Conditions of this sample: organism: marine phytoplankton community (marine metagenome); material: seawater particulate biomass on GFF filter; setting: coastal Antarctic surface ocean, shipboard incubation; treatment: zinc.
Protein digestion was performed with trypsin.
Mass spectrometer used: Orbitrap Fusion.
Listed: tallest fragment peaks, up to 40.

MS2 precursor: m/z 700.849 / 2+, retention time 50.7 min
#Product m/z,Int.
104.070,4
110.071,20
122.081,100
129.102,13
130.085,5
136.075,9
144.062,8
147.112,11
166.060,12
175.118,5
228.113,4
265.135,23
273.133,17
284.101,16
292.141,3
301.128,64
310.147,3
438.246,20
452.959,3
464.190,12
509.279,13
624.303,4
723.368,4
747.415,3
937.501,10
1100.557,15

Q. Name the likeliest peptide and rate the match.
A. YHYTIVDAPGHK
How sure: almost certain, 99%

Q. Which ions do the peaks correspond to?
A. {"Imm-H": 110.071, "y1-H2O": 129.102, "y1-NH3": 130.085, "Imm-Y": 136.075, "y1": 147.112, "a2": 273.133, "b2": 301.128, "y4": 438.246, "b3": 464.190, "y5": 509.279, "y6": 624.303, "y7": 723.368, "y9": 937.501, "y10": 1100.557}

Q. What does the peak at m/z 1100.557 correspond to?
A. That's y10 at m/z 1100.557, in other words the last 10 residues (YTIVDAPGHK), charge 1+.